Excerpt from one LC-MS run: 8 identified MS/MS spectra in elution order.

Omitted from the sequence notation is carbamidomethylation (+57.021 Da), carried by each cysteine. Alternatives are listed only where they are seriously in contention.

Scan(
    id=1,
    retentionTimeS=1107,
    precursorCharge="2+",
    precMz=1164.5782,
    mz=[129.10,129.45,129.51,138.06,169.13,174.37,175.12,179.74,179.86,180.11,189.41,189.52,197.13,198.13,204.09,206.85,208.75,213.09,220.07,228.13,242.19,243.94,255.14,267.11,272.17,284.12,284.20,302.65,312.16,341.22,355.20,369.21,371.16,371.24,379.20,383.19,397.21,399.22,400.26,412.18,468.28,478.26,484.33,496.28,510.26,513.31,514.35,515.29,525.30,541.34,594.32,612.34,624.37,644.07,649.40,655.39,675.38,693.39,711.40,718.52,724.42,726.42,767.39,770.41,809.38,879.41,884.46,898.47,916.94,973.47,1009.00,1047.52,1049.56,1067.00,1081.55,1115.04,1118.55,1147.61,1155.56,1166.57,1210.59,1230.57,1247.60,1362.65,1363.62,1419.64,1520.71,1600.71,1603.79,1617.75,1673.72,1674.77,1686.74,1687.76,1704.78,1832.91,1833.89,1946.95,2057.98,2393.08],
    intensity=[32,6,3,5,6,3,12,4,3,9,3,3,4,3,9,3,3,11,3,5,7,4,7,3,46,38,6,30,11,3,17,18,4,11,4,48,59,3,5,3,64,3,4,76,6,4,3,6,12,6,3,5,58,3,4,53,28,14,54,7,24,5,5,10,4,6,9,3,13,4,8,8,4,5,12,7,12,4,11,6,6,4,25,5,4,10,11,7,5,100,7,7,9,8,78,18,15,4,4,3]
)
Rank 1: VPDALKSPTGDEAYNDNGLVPR 99%
Error: +1.1 ppm | Bonds covered: 21 of 21 | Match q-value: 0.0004 | From protein: Delta-aminolevulinic acid dehydratase (LOC100843029, I1GKA8)
Peak identities: 175.12 y1, 272.17 y2, 371.24 y3, 484.33 y4, 541.34 y5, 655.39 y6, 770.41 y7, 884.46 y8, 1047.52 y9, 1118.55 y10, 1247.60 y11, 1362.65 y12, 1419.64 y13, 1520.71 y14, 1617.75 y15, 809.38 y15^2, 1704.78 y16, 1832.91 y17, 916.94 y17^2, 973.47 y18^2, 1009.00 y19^2, 1115.04 y21^2, 197.13 b2, 312.16 b3, 383.19 b4, 496.28 b5, 624.37 b6, 711.40 b7, 1081.55 b11, 1210.59 b12, 255.14 y2-17, 1230.57 y11-17, 1600.71 y15-17, 1687.76 y16-17, 478.26 b5-18, 693.39 b7-18, 169.13 a2, 355.20 a4, 468.28 a5, 1155.56 parent-18^2, 213.09 int(PD), 242.19 int(LK), 284.12 int(PDA), 397.21 int(PDAL), 400.26 int(ALKS), 525.30 int(PDALK)

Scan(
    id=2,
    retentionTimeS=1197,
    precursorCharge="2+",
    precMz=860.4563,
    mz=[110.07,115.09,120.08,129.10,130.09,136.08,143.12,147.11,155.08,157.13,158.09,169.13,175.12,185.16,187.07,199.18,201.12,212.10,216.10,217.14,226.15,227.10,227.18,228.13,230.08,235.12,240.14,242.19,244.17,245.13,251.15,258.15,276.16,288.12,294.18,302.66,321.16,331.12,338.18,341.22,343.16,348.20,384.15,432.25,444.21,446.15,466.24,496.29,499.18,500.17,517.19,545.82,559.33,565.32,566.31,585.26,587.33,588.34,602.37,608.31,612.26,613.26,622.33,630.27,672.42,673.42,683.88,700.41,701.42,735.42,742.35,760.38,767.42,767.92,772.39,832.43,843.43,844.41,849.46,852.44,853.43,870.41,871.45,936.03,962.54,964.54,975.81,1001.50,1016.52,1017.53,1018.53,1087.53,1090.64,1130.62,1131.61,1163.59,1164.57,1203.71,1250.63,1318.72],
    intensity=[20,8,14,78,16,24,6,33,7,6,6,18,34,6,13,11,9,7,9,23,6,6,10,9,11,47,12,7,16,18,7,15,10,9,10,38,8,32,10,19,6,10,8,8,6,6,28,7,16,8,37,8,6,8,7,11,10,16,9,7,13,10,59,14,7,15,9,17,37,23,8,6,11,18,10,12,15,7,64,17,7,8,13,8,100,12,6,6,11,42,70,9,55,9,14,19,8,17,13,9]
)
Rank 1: ADTNDLKLNLGVGAYR 99%
Error: +1.7 ppm | Bonds covered: 12 of 15 | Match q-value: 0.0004 | From protein: aspartate transaminase (LOC100831644, I1IDH8)
Peak identities: 175.12 y1, 338.18 y2, 466.24 y4, 565.32 y5, 622.33 y6, 735.42 y7, 849.46 y8, 962.54 y9, 1090.64 y10, 545.82 y10^2, 1203.71 y11, 602.37 y11^2, 767.42 y14^2, 187.07 b2, 288.12 b3, 517.19 b5, 630.27 b6, 871.45 b8, 158.09 y1-17, 321.16 y2-17, 832.43 y8-17, 384.15 b4-18, 499.18 b5-18, 500.17 b5-17, 612.26 b6-18, 228.13 int(VGA), 331.12 int(DTN), 341.22 int(LNL), 343.16 int(NDL), 444.21 int(TNDL), 136.08 imm. Y, 767.92 y14^2 M+1

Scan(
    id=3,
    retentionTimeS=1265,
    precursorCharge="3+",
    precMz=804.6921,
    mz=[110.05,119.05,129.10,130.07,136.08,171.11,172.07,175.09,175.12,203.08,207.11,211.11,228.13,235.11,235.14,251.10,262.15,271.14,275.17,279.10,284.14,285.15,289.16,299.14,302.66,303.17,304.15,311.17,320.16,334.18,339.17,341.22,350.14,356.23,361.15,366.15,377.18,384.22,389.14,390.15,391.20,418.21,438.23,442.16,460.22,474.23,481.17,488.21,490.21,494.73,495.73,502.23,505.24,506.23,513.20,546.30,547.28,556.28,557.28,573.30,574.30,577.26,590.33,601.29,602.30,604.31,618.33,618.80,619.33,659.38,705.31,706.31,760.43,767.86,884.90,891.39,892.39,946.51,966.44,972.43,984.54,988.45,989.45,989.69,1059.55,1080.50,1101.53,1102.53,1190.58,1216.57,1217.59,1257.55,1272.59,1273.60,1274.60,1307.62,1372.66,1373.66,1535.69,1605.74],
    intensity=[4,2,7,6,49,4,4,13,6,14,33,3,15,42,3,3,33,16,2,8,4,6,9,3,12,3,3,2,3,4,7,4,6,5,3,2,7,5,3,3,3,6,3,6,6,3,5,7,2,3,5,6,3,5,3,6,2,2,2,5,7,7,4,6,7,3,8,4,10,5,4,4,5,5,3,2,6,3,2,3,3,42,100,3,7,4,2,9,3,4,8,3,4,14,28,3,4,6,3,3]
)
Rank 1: MAYDYYASGAEDEWTLKENR 99%
Error: +7.0 ppm | Bonds covered: 14 of 19 | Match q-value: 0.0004 | From protein: (S)-2-hydroxy-acid oxidase (LOC100842068, I1GMI4)
Peak identities: 175.12 y1, 289.16 y2, 418.21 y3, 546.30 y4, 659.38 y5, 760.43 y6, 946.51 y7, 1190.58 y9, 767.86 y13^2, 1605.74 y14, 884.90 y15^2, 966.44 y16^2, 203.08 b2, 366.15 b3, 481.17 b4, 1372.66 y11-18, 175.09 a2, 136.08 imm. Y

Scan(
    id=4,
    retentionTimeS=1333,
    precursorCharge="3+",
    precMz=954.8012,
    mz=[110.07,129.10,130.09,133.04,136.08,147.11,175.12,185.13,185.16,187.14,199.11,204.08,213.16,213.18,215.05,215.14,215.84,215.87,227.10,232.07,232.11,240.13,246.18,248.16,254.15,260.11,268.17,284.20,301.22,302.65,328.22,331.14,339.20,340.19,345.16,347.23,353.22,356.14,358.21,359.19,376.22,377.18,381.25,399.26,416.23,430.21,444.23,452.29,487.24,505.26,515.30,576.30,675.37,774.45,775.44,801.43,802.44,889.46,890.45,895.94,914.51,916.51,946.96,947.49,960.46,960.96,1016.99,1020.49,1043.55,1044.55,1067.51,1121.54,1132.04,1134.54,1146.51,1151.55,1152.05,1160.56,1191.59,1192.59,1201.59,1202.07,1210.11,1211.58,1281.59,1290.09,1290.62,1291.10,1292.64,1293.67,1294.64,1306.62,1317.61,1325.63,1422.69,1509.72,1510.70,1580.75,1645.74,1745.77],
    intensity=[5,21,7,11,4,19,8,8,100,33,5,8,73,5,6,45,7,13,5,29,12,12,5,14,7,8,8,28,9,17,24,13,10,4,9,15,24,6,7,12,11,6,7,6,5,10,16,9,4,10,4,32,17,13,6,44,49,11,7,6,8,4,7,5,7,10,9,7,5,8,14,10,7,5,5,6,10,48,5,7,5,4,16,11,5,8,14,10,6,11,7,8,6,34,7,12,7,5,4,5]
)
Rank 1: VIACVGETLEQREAGQTMDVVAEQTK 99%
Error: -2.8 ppm | Bonds covered: 20 of 25 | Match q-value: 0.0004 | From protein: Triosephosphate isomerase, cytosolic (LOC100842850, I1HC04)
Peak identities: 147.11 y1, 248.16 y2, 376.22 y3, 505.26 y4, 576.30 y5, 675.37 y6, 774.45 y7, 889.46 y8, 1020.49 y9, 1121.54 y10, 1306.62 y12, 895.94 y16^2, 960.46 y17^2, 1016.99 y18^2, 1067.51 y19^2, 1132.04 y20^2, 1160.56 y21^2, 1210.11 y22^2, 1290.09 y23^2, 1325.63 y24^2, 213.16 b2, 284.20 b3, 444.23 b4, 129.10 y1-18, 130.09 y1-17, 358.21 y3-18, 359.19 y3-17, 487.24 y4-18, 1151.55 y21-18^2, 1152.05 y21-17^2, 1201.59 y22-17^2, 1281.59 y23-17^2, 185.16 a2, 416.23 a4, 185.13 int(IA), 187.14 int(TL-28), 204.08 int(AC-28), 215.14 int(TL), 232.07 int(AC), 232.11 int(CV-28), 260.11 int(CV), 331.14 int(ACV), 345.16 int(IAC), 133.04 imm. C(cam), 960.96 y17^2 M+1

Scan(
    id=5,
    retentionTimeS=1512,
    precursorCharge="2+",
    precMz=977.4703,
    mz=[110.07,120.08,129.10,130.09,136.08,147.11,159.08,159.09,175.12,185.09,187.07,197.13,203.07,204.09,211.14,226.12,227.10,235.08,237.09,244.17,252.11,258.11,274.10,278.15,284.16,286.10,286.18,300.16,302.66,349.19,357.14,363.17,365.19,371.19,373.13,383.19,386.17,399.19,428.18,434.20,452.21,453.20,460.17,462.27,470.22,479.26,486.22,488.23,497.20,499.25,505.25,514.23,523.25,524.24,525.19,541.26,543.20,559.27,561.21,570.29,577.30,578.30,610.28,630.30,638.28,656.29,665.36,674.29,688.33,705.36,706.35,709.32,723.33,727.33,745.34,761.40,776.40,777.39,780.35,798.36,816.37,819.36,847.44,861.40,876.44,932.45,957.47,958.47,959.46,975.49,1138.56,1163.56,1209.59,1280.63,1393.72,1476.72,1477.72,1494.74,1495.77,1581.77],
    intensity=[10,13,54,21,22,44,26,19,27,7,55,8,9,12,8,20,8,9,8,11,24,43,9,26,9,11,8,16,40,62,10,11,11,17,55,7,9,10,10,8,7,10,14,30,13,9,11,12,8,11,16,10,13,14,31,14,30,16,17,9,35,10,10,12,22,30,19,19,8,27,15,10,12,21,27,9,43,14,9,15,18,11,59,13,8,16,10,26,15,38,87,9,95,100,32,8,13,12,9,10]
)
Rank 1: DAADSTLAAYQAAQDIAMK 99%
Error: +5.7 ppm | Bonds covered: 17 of 18 | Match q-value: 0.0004
Peak identities: 147.11 y1, 278.15 y2, 349.19 y3, 462.27 y4, 577.30 y5, 705.36 y6, 776.40 y7, 847.44 y8, 975.49 y9, 1138.56 y10, 1209.59 y11, 1280.63 y12, 1393.72 y13, 187.07 b2, 258.11 b3, 373.13 b4, 460.17 b5, 561.21 b6, 674.29 b7, 745.34 b8, 816.37 b9, 129.10 y1-18, 130.09 y1-17, 688.33 y6-17, 958.47 y9-17, 543.20 b6-18, 656.29 b7-18, 727.33 b8-18, 798.36 b9-18, 159.08 a2, 203.07 int(DS), 274.10 int(ADS), 286.18 int(TLA), 300.16 int(DIA), 363.17 int(AYQ), 386.17 int(AAQD), 434.20 int(AAYQ), 136.08 imm. Y

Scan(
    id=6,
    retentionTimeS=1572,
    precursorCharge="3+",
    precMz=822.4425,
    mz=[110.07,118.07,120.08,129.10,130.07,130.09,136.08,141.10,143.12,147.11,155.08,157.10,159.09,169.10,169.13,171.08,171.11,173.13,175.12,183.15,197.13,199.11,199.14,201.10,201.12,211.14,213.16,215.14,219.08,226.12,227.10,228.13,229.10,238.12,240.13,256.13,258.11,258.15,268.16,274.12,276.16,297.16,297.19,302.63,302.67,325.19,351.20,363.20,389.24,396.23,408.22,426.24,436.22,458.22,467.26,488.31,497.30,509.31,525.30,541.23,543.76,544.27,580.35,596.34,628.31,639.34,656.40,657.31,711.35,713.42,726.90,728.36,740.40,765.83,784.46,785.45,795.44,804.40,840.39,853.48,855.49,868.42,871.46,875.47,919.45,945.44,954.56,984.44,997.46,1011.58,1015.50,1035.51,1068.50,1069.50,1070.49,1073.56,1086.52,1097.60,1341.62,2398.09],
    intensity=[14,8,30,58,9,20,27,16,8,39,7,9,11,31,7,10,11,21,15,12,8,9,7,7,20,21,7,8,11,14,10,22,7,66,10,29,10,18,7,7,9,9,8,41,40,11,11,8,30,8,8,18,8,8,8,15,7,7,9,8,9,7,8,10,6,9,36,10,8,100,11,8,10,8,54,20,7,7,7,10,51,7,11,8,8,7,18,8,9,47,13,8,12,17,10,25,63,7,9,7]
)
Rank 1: FAGPANVAESAAPASLGVAAGPAVLEK 99%
Error: +3.8 ppm | Bonds covered: 13 of 26 | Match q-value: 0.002 | From protein: Thioredoxin domain-containing protein (LOC112271718, I1I551)
Peak identities: 147.11 y1, 276.16 y2, 389.24 y3, 488.31 y4, 656.40 y6, 713.42 y7, 784.46 y8, 855.49 y9, 954.56 y10, 1011.58 y11, 728.36 b8, 1015.50 b11, 1086.52 b12, 129.10 y1-18, 130.09 y1-17, 258.15 y2-18, 130.07 y2-17^2, 201.10 b2-18, 541.23 b6-17, 639.34 b7-18, 711.35 b8-17, 840.39 b9-17, 997.46 b11-18, 1068.50 b12-18, 1069.50 b12-17, 226.12 int(AGP), 228.13 int(GVA), 238.12 int(PAS-18), 240.13 int(AAP), 256.13 int(PAS), 268.16 int(PAV), 297.16 int(AGPA), 325.19 int(GPAV), 426.24 int(PASLG), 525.30 int(PASLGV), 120.08 imm. F

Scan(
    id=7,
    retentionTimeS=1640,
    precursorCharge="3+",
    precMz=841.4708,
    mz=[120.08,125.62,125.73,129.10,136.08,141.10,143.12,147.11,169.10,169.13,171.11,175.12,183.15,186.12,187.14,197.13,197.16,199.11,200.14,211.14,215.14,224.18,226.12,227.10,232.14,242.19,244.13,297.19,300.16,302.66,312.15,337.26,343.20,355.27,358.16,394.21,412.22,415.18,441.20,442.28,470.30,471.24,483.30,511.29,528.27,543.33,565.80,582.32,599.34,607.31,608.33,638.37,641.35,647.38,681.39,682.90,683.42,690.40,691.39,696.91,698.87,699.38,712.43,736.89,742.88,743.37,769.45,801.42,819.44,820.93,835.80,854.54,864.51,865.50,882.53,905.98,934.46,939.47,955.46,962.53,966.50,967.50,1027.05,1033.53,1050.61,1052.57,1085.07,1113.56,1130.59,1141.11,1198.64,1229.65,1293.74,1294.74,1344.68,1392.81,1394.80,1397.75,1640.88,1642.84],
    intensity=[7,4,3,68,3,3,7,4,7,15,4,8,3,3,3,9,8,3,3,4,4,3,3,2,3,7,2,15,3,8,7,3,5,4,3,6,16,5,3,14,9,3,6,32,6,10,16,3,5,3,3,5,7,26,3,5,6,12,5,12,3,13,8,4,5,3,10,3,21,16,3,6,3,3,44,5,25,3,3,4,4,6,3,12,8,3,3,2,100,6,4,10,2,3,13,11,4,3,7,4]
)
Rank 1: KLLDELGIPAKDVPVDEFTPLGR 99%
Error: +4.5 ppm | Bonds covered: 19 of 22 | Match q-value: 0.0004 | From protein: isopentenyl-diphosphate Delta-isomerase (LOC100828970, I1GTN8)
Peak identities: 175.12 y1, 232.14 y2, 442.28 y4, 543.33 y5, 690.40 y6, 819.44 y7, 934.46 y8, 1033.53 y9, 1130.59 y10, 565.80 y10^2, 1229.65 y11, 1344.68 y12, 736.89 y13^2, 1640.88 y15, 820.93 y15^2, 905.98 y17^2, 962.53 y18^2, 1027.05 y19^2, 1141.11 y21^2, 242.19 b2, 355.27 b3, 470.30 b4, 599.34 b5, 712.43 b6, 769.45 b7, 882.53 b8, 1050.61 b10, 1293.74 b12, 647.38 b12^2, 1392.81 b13, 696.91 b13^2, 801.42 y7-18, 1113.56 y10-17, 224.18 b2-18, 337.26 b3-18, 169.13 b3-18^2, 864.51 b8-18, 865.50 b8-17, 638.37 b12-18^2, 835.80 parent-17^3, 141.10 int(PA-28), 143.12 int(LG-28), 169.10 int(PA), 171.11 int(LG), 183.15 int(IP-28), 197.13 int(VP), 199.11 int(TP), 200.14 int(AK), 211.14 int(IP), 244.13 int(KD), 297.19 int(PAK), 300.16 int(ELG), 312.15 int(DVP), 343.20 int(KDV), 358.16 int(LDE), 412.22 int(PAKD), 415.18 int(DELG), 471.24 int(LLDE), 511.29 int(PAKDV), 120.08 imm. F, 1294.74 b12 M+1

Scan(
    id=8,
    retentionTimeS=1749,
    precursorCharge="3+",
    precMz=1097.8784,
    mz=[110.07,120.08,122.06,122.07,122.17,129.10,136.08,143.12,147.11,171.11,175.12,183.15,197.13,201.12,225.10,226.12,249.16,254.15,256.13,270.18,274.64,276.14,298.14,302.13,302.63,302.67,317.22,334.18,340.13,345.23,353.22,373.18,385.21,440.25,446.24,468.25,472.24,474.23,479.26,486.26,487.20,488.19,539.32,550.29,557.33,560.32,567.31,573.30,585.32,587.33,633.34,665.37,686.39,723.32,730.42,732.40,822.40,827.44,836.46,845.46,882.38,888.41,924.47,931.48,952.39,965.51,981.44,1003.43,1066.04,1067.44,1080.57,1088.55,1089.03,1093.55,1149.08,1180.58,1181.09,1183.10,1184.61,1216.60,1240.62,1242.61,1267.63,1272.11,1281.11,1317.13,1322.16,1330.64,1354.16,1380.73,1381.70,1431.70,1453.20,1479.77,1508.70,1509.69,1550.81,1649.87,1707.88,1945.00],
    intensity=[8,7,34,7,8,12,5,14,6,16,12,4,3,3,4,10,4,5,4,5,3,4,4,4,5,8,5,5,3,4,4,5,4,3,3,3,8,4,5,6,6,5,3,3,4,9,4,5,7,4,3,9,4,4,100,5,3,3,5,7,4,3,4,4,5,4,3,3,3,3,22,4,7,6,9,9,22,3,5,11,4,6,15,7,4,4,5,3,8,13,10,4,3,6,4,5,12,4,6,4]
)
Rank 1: GIVDSLFQAPM[Oxidation]GDGTHVAVLSSQEYISQGLR 90%
Error: -3.3 ppm | Bonds covered: 21 of 30 | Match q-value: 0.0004 | From protein: Ribulose bisphosphate carboxylase/oxygenase activase, chloroplastic (LOC100836073, I1IJ15)
Peak identities: 175.12 y1, 345.23 y3, 560.32 y5, 836.46 y7, 965.51 y8, 1093.55 y9, 1180.58 y10, 1267.63 y11, 1380.73 y12, 1479.77 y13, 1550.81 y14, 1649.87 y15, 1945.00 y18, 1181.09 y22^2, 1216.60 y23^2, 1354.16 y25^2, 171.11 b2, 270.18 b3, 385.21 b4, 472.24 b5, 585.32 b6, 732.40 b7, 931.48 b9, 1149.08 y22-64^2, 1272.11 y24-17^2, 1322.16 y25-64^2, 567.31 b6-18, 143.12 a2, 557.33 a6, 302.13 int(VDS), 110.07 imm. H, 120.08 imm. F, 136.08 imm. Y

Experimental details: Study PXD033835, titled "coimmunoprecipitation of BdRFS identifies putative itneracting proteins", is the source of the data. The biological source of the sample is Brachypodium distachyon. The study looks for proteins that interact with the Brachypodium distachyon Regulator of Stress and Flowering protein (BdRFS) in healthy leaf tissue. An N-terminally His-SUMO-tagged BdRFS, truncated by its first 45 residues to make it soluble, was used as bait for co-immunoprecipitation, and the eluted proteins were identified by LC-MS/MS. Co-IP eluates run briefly on 12.5% SDS-PAGE, excised as single band, reduced, alkylated, in-gel trypsin digested; nanoLC on C18 PepMap 25 cm, 30 min gradient; Q Exactive HF-X top-15 DDA with HCD. Sample details: material: leaf; health: healthy; extract: co-immunoprecipitation eluate, in-gel trypsin digest. Proteolytic enzyme: trypsin. Fragmented using HCD.